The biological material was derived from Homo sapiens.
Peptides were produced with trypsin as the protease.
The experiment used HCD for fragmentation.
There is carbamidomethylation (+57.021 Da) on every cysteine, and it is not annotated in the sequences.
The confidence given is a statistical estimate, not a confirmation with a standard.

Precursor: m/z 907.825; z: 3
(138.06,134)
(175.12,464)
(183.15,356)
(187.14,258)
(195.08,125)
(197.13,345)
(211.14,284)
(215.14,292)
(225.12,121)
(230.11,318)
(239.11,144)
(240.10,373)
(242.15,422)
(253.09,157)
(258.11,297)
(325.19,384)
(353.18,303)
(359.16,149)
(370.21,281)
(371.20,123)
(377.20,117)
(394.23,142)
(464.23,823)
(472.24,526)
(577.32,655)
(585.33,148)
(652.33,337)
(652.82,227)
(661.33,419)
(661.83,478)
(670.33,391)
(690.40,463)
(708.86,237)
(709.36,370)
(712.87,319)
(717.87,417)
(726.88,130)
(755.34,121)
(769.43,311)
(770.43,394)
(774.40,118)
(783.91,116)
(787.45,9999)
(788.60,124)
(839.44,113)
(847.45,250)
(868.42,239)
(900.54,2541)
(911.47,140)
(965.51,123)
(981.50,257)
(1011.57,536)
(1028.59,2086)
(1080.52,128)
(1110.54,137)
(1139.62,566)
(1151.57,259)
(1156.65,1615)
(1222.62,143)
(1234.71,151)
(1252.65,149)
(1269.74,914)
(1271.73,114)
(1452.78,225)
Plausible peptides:
  LTQELKDHN(deam)ATSILQQLPLLSAMR 99%
Molecular formula: C118H201N33O38S | Matched intensity: 88% | Bond coverage: 17 of 23 | From protein: BPI fold-containing family B member 1 (BPIFB1, Q8TDL5) | Location: 40-63 | Protein's organism: Homo sapiens | Observed mass: 2720.453 Da
Peak annotations: {"175.12": "y1", "183.15": "int. LP-CO", "187.14": "a2", "197.13": "b2-H2O", "211.14": "int. LP", "215.14": "b2", "230.11": "int. TQ", "240.10": "int. QE-H2O", "242.15": "int. LQ", "253.09": "int. DH", "258.11": "int. QE", "325.19": "b3-H2O", "353.18": "int. QEL-H2O", "359.16": "int. TQE", "370.21": "int. LQQ", "371.20": "int. QEL", "377.20": "y3", "394.23": "y7^2", "464.23": "y4", "472.24": "b4", "577.32": "y5", "585.33": "b5", "661.33": "b12-H2O^2", "661.83": "b12-H2O^2 13C", "670.33": "b12^2", "690.40": "y6", "717.87": "b13-H2O^2", "726.88": "b13^2", "769.43": "y7-H2O", "770.43": "y7-NH3", "774.40": "b14-H2O^2", "787.45": "y7", "847.45": "b15^2", "900.54": "y8", "911.47": "b16^2", "965.51": "b8", "1011.57": "y9-NH3", "1028.59": "y9", "1080.52": "b9", "1139.62": "y10-NH3", "1151.57": "b10", "1156.65": "y10", "1269.74": "y11"}